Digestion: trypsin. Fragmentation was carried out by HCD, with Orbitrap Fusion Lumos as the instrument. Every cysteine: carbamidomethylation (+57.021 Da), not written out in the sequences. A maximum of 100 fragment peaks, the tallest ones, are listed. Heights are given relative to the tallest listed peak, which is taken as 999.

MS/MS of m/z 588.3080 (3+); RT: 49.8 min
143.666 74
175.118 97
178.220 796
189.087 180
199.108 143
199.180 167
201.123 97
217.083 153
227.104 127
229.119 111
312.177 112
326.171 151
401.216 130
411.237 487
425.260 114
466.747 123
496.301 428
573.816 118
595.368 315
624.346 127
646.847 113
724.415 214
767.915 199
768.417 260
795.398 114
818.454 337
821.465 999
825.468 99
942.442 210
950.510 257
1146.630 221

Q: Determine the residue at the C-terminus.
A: Arginine, R.

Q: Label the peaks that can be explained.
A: 175.118 -> y1 | 189.087 -> a2 | 199.108 -> TP internal | 201.123 -> VE-CO internal | 217.083 -> b2 | 227.104 -> EP internal | 229.119 -> VE internal | 312.177 -> y2 | 326.171 -> PVE internal | 401.216 -> TGK(gg) internal | 411.237 -> y7(2+) | 425.260 -> y3 | 466.747 -> y8-H2O(2+) | 496.301 -> y4 | 573.816 -> y10(2+) | 595.368 -> y5 | 624.346 -> y11(2+) | 724.415 -> y6 | 795.398 -> b7-H2O | 821.465 -> y7 | 942.442 -> b8 | 950.510 -> y8 | 1146.630 -> y10

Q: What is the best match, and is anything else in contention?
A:
- DTGK(gg)TPVEPEVAIHR, 0.99